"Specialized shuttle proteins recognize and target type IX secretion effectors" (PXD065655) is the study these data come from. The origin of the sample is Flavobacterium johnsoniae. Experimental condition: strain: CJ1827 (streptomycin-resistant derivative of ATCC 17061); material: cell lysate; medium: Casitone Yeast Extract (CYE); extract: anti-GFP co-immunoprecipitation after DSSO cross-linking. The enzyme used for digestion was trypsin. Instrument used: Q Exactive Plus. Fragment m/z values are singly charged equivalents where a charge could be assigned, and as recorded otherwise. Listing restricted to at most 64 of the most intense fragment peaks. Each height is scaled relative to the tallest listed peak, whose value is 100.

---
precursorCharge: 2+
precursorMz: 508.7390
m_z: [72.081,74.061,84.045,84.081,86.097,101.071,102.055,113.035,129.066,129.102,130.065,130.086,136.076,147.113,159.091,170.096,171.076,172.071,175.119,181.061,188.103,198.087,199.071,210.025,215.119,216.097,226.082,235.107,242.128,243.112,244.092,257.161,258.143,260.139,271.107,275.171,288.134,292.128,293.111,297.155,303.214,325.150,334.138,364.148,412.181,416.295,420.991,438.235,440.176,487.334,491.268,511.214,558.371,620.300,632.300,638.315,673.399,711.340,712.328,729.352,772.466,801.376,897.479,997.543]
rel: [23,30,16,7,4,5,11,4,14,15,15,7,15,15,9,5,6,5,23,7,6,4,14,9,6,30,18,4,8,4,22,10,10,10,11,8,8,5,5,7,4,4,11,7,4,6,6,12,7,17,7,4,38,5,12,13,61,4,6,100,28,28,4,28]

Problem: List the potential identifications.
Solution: TNYEAYQK, 99%

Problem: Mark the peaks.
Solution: [(74.061, "a1"), (84.045, "imm. E-18"), (84.081, "imm. K-17"), (101.071, "imm. Q"), (102.055, "imm. E"), (129.102, "y1-18"), (130.086, "y1-17"), (136.076, "imm. Y"), (147.113, "y1"), (188.103, "a2"), (198.087, "b2-18"), (199.071, "b2-17"), (216.097, "b2"), (257.161, "y2-18"), (258.143, "y2-17"), (275.171, "y2"), (364.148, "YEA internal"), (438.235, "y3"), (620.300, "y5-18"), (638.315, "y5"), (801.376, "y6")]

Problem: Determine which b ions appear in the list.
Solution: b2.

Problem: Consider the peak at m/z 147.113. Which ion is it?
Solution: Peak at m/z 147.113, assigned y1: the last residue (K), charge 1+.

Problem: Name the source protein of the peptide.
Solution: Dienelactone hydrolase (SAMN05444388_102189, A0A1M5IP00), residues 105 to 112.